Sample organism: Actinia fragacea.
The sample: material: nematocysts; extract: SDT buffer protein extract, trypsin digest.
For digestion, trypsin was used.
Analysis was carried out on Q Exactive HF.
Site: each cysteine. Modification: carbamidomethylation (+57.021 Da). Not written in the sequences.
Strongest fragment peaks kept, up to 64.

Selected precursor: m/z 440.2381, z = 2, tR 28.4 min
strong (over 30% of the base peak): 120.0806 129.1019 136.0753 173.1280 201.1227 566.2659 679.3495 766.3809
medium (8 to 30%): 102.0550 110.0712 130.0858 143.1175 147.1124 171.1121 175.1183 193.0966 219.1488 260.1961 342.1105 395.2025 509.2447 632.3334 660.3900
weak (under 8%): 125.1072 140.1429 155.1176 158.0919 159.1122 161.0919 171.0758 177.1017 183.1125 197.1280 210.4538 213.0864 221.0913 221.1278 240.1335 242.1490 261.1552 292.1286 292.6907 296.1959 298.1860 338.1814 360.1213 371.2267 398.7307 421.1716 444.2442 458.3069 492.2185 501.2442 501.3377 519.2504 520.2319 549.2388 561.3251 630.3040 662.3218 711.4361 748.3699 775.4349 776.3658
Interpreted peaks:
ion	m/z
y1 +R	175.1183
y2 +Y	338.1814
y3 +G	395.2025
y4 +N	509.2447
y5 +G	566.2659
y6 +L	679.3495
y7 +S	766.3809
b2 +LS	201.1227
b4 +LG	371.2267
y1-NH3	158.0919
y4-NH3	492.2185
y5-NH3	549.2388
y6-NH3	662.3218
y7-H2O	748.3699
b2-H2O	183.1125
b3-H2O	296.1959
a2	173.1280
internal LG-CO	143.1175
internal LG	171.1121
internal GY-CO	193.0966
internal GY	221.0913
imm(Y)	136.0753
Call: LSLGNGYR
Estimated confidence: 99%
Other candidates: none close
Chemical formula: C38H62N12O12
Error: +0.7 ppm
Matched intensity: 62%
Backbone bonds with an ion: 7 of 7
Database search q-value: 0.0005
Stretches of unproven order: none